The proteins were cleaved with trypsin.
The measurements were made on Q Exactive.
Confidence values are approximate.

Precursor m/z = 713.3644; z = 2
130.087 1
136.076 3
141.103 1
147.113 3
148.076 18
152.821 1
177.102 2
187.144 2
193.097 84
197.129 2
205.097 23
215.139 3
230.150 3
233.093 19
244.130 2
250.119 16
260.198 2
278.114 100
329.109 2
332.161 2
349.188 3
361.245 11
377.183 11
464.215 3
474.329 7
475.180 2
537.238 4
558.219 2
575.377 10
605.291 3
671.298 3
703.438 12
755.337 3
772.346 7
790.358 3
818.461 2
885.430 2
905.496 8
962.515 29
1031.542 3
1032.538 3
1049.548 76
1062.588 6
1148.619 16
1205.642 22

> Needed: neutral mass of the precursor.
Neutral mass = 2 × (m/z − 1.00728) = 1424.714 Da.

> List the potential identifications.
[+57.0215]-YGVSGSDQTLTIK (0.85); or none of these (0.15)

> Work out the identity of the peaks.
mz,ion
130.087,y1-NH3
136.076,Y immonium
147.113,y1
187.144,int TL-CO
193.097,a1
197.129,int TL-H2O
215.139,int TL
244.130,int GVS
250.119,a2
260.198,y2
278.114,b2
349.188,a3
361.245,y3
377.183,b3
464.215,b4
474.329,y4
575.377,y5
703.438,y6
818.461,y7
905.496,y8
962.515,y9
1031.542,y10-H2O
1032.538,y10-H2O 13C
1049.548,y10
1148.619,y11
1205.642,y12

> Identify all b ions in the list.
b2, b3 and b4.